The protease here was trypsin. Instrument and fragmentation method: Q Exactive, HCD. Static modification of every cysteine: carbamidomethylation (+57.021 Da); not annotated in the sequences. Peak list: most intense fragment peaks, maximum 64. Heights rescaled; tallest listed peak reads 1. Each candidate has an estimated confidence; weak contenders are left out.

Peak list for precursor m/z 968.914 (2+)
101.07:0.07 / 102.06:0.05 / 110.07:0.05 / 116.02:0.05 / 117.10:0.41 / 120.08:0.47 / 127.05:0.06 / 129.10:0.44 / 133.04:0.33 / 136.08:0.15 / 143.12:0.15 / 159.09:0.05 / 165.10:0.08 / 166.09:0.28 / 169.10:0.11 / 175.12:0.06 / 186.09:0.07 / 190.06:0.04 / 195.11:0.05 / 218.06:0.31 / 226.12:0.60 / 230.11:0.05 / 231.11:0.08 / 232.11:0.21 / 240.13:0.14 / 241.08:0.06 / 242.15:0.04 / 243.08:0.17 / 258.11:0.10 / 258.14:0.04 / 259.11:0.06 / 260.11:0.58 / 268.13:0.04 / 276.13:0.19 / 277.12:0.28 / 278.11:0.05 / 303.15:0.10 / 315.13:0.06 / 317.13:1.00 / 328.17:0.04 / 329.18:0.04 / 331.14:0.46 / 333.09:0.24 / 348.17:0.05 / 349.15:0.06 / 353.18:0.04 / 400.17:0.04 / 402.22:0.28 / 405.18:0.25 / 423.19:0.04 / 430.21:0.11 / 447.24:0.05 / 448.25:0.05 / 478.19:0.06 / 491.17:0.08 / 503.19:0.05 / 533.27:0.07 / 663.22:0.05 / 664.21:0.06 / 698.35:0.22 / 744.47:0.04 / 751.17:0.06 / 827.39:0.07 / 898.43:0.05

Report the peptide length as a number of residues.
Residues: 16.

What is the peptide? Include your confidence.
* VCGLCGDYNAEKFQEF (99%)

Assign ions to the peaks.
166.09 y1+, 423.19 y3+, 698.35 y5+, 827.39 y6+, 898.43 y7+, 260.11 b2+, 317.13 b3+, 430.21 b4+, 277.12 y2-H2O+, 405.18 y3-H2O+, 232.11 a2+, 402.22 a4+, 315.13 NAE internal, 329.18 AEK internal, 331.14 CGL internal, 333.09 CGD internal, 349.15 YNA internal, 478.19 YNAE internal, 491.17 CGLC internal, 533.27 EKFQ internal, 101.07 Imm-Q, 102.06 Imm-E, 120.08 Imm-F, 133.04 Imm-C(cam), 136.08 Imm-Y

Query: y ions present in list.
y1, y3, y5, y6 and y7.

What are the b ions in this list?
b2, b3 and b4.

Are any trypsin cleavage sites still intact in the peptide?
1 (after K12).

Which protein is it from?
VWFD domain-containing protein (A0A1I8H5S9), residues 1958 to 1973; it is shared, with other genes numbering 3.